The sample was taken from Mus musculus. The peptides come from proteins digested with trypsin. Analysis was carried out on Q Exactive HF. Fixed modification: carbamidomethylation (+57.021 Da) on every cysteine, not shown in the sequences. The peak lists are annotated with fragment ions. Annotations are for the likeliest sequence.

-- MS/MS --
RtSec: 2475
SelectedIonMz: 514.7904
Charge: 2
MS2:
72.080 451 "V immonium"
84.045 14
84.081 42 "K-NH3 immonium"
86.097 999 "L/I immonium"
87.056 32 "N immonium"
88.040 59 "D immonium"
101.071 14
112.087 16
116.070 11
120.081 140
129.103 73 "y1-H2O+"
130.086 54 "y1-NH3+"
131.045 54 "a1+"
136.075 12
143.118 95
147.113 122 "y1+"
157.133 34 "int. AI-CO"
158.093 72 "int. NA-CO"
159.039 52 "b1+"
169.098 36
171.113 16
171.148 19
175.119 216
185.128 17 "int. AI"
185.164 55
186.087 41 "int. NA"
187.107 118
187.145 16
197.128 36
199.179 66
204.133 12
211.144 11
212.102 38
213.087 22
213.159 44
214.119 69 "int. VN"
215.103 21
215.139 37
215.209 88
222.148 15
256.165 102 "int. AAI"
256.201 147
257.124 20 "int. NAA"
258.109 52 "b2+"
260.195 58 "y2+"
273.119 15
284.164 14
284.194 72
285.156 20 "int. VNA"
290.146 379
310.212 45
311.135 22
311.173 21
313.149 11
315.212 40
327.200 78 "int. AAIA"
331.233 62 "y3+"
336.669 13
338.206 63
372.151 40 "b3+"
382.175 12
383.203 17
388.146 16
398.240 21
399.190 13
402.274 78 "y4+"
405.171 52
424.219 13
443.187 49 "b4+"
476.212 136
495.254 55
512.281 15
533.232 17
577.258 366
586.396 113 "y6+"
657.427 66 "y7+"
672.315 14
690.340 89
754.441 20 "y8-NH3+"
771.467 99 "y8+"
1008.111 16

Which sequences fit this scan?
  [+43.0058]-DVNAAIAAIK (confidence 0.90)